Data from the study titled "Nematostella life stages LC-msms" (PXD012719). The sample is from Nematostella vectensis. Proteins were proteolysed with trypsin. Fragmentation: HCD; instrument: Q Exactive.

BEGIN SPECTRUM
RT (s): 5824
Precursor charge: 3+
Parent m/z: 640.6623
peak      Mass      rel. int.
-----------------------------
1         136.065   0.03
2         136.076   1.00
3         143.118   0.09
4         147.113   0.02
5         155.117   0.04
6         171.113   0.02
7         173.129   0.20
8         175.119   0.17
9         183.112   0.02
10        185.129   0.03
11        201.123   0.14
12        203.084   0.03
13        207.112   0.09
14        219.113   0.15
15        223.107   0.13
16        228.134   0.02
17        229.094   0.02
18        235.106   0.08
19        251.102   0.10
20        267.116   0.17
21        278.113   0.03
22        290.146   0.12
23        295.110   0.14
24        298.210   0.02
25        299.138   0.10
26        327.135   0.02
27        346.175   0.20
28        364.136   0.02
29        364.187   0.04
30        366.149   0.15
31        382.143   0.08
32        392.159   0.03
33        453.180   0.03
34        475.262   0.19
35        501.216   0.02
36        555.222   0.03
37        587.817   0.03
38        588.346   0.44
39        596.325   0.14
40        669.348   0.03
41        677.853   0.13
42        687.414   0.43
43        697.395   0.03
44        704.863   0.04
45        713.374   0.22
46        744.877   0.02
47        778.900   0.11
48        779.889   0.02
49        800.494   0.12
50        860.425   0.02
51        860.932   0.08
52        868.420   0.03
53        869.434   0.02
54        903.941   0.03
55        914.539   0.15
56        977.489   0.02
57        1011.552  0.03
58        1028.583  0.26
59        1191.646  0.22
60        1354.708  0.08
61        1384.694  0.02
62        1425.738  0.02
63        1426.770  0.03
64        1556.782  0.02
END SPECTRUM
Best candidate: LSYMAYYNNLVLK(+57.02)DR
Certainty: 0.90
PTMs: carbamidomethylation on K13
Cleavages seen: 14 of 14
Source protein: Vitellogenin (NEMVEDRAFT_v1g205229, A7S177)
Protein positions: 677-691
Protein's organism: Nematostella vectensis
Ions assigned:
136.076  immonium Y
173.129  a2
175.119  y1
183.112  b2-H2O
201.123  b2
203.084  internal MA
207.112  internal AY-CO
223.107  internal SY-CO
228.134  internal NL
229.094  internal NN
235.106  internal AY
251.102  internal SY
267.116  internal YM-CO
278.113  internal YN
290.146  y2
295.110  internal YM
299.138  internal YY-CO
327.135  internal YY
346.175  b3-H2O
364.187  b3
366.149  internal YMA
382.143  internal SYM
392.159  internal YNN
453.180  internal SYMA
475.262  y3
555.222  internal YYNN
587.817  y9-NH3^2+
588.346  y4
596.325  y9^2+
669.348  y10-NH3^2+
677.853  y10^2+
687.414  y5
704.863  y11-NH3^2+
713.374  y11^2+
778.900  y12^2+
800.494  y6
860.425  y13^2+
903.941  y14^2+
914.539  y7
1011.552  y8-NH3
1028.583  y8
1191.646  y9
1354.708  y10
1425.738  y11
1556.782  y12